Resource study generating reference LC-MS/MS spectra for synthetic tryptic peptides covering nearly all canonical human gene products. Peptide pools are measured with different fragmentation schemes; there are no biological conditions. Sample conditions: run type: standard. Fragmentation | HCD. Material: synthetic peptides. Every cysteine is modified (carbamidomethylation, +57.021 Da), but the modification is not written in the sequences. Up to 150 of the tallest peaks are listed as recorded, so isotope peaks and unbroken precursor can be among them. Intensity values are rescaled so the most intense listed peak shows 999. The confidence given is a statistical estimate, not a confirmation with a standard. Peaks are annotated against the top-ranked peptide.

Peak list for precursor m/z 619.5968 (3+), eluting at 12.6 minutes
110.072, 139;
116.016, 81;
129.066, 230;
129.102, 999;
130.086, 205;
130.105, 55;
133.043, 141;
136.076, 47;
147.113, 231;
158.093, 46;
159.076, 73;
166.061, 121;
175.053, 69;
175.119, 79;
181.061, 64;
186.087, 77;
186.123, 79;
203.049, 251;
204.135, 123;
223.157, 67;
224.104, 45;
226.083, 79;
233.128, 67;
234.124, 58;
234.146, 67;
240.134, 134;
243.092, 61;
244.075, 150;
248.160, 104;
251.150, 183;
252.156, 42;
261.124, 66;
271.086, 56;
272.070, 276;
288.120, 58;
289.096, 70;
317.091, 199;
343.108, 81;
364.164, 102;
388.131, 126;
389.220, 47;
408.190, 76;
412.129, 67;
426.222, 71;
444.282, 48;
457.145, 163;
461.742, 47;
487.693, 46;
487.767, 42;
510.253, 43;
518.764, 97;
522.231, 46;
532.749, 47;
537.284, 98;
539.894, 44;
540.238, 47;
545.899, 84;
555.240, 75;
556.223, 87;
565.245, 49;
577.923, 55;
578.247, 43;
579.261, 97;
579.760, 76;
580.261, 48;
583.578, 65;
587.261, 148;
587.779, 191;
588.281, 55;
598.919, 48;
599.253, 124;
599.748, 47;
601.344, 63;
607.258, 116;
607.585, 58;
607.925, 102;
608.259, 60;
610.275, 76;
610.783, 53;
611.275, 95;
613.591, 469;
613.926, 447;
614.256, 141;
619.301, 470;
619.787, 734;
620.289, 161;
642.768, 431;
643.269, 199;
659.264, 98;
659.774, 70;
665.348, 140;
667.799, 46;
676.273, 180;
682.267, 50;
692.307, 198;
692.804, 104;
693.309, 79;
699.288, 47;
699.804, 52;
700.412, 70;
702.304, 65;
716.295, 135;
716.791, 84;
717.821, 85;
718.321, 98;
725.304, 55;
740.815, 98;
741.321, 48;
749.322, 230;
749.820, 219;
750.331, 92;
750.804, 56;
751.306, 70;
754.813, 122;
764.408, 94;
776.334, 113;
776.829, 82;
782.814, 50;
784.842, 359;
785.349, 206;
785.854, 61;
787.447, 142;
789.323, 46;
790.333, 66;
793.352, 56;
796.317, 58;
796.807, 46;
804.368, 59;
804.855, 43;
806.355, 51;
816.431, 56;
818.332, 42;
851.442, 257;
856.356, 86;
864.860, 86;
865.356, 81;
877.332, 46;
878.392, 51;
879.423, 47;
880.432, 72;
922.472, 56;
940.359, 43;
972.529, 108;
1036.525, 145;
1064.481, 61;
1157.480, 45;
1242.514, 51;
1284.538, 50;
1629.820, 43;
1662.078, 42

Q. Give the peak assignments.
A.
y1-H2O	129.10
y1-NH3	130.09
y1-H2O isotope	130.11
C(cam) immonium	133.04
y1	147.11
y2	248.16
b2-H2O	271.09
b2-NH3	272.07
b2	289.10
b3-NH3	343.11
y3	408.19
b4-NH3	457.15
y4	522.23
b5-H2O	555.24
b5-NH3	556.22
b10-H2O++	579.26
b10-H2O++ isotope	579.76
b10-H2O++ 2nd isotope	580.26
y9++	599.25
precursor-H2O+++	613.59
precursor-H2O+++ isotope	613.93
precursor-H2O+++ 2nd isotope	614.26
y10++	642.77
y10++ isotope	643.27
b11-H2O++	659.26
y5	682.27
y11++	692.31
y11++ isotope	692.80
y11++ 2nd isotope	693.31
b12-H2O++	716.30
b12-H2O++ isotope	716.79
b12++	725.30
y12-NH3++	740.82
y12-NH3++ isotope	741.32
y12++	749.32
y12++ isotope	749.82
y13-NH3++	776.33
y13++	784.84
y13++ isotope	785.35
y13++ 2nd isotope	785.85
b13-H2O++	796.32
b13-NH3++	796.81
y14-NH3++	856.36
y14++	864.86
y14++ isotope	865.36
y7	940.36
y10	1284.54

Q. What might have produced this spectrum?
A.
  QCANVSTREECNCTK, probability 0.99

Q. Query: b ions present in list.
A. b2 and b12.